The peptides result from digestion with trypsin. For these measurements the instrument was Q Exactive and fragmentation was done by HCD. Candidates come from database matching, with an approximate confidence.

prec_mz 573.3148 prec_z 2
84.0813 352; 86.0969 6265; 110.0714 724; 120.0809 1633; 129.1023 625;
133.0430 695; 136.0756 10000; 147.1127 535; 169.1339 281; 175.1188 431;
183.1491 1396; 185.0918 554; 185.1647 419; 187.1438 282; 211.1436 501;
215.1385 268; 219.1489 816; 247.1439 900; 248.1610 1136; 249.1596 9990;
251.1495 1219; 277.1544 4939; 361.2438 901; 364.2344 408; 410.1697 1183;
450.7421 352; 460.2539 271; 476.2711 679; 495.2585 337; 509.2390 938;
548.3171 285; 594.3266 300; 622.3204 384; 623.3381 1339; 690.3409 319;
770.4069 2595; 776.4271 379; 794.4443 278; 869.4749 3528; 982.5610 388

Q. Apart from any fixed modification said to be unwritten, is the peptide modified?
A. No modification to report.

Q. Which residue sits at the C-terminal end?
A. That is lysine (K).

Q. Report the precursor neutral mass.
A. Neutral mass = 2 × (m/z − 1.00728) = 1144.615 Da.

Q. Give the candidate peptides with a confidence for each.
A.
1) YLVFFDITK 99%

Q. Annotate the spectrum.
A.
mz,ion
84.0813,Imm-K-NH3
86.0969,Imm-L/I
120.0809,Imm-F
129.1023,y1-H2O
136.0756,Imm-Y
147.1127,y1
187.1438,int(IT-CO)
215.1385,int(IT)
219.1489,int(VF-CO)
247.1439,int(VF)
248.1610,y2
249.1596,a2
277.1544,b2
361.2438,y3
410.1697,int(FFD)
476.2711,y4
509.2390,int(VFFD)
623.3381,y5
770.4069,y6
869.4749,y7
982.5610,y8

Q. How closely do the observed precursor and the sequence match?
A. The calculated value is m/z 573.3157, and the resulting error is -1.6 ppm.

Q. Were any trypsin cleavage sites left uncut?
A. It has none.

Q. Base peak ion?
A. The signal at m/z 136.0756 is annotated Imm-Y: the immonium ion of tyrosine.

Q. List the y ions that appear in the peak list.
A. y1, y2, y3, y4, y5, y6, y7 and y8.